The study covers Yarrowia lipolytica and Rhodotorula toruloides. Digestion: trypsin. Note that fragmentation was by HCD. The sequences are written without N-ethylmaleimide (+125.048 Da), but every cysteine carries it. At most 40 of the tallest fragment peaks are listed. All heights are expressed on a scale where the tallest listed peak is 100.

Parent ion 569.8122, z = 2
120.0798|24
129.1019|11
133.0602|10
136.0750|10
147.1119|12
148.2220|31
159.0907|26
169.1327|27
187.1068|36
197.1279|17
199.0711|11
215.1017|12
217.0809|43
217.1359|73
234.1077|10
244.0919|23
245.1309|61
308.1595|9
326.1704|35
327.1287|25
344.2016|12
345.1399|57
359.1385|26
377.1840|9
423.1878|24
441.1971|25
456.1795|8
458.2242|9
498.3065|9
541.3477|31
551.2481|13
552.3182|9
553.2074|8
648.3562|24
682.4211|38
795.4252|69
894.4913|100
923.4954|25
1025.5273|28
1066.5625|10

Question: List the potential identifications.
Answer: IMVFGEITTK (99%)

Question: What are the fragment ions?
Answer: imm F = 120.0798 | y1-H2O = 129.1019 | y1 = 147.1119 | a2 = 217.1359 | b2 = 245.1309 | b3 = 344.2016 | y6 = 648.3562 | y7 = 795.4252 | y8 = 894.4913 | y9 = 1025.5273

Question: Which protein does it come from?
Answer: S-adenosylmethionine synthase (B0I71DRAFT_135352, A0A1D8N7S8, Yarrowia lipolytica), residues 56 to 65 (not unique: other genes encoding it, 4).

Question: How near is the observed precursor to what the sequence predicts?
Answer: The theoretical m/z is 569.8125, which gives an error of -0.5 ppm.

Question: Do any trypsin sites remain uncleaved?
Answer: Zero missed sites.